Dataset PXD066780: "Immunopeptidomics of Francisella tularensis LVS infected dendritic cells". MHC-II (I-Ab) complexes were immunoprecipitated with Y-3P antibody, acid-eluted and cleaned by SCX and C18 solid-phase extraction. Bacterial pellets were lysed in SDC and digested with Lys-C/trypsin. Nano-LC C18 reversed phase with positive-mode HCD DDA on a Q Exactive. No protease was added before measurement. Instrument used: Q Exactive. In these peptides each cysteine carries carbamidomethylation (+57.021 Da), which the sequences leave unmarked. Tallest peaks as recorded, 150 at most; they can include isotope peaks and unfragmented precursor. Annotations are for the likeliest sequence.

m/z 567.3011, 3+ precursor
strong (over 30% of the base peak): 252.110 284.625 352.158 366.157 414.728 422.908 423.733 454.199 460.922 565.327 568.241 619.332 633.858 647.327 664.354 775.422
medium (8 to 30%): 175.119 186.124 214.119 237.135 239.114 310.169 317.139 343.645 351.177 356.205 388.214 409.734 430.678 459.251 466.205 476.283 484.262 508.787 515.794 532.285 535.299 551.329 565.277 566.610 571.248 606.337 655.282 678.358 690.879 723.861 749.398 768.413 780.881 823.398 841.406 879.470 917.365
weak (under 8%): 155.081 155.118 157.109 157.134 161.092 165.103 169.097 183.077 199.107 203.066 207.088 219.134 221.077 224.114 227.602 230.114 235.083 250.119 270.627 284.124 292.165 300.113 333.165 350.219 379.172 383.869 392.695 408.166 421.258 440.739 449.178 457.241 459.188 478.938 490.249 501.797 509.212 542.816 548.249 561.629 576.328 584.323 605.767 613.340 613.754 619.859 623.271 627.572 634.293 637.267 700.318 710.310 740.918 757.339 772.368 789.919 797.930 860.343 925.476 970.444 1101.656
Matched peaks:
221.077 y2
571.248 y5
925.476 y9
356.205 b3
484.262 b5
647.327 b6
775.422 b7
388.214 b7^2
423.733 b8^2
459.251 b9^2
515.794 b10^2
565.327 b11^2
633.858 b12^2
690.879 b13^2
797.930 b15^2
203.066 y2-H2O
183.077 b2-NH3
414.728 b8-H2O^2
619.332 a6
561.629 p-NH3^3
350.219 internal IVH
351.177 internal VHN
421.258 internal AIVH
466.205 internal HNVD
Suggested sequence: AQRAGYKAAIVHNVDS (very strong)
Mods: none
Elemental formula: C73H118N24O23
Precursor mass error: +0.8 ppm
Explained intensity: 37%
Cleavages seen: 12 of 15
Protein: E3 ubiquitin-protein ligase RNF13 (Rnf13, O54965)
Location: 111-126
Taxon: Mus musculus
Precursor neutral mass: 1698.881 Da
Order taken from the database: A1-R3, A4-G5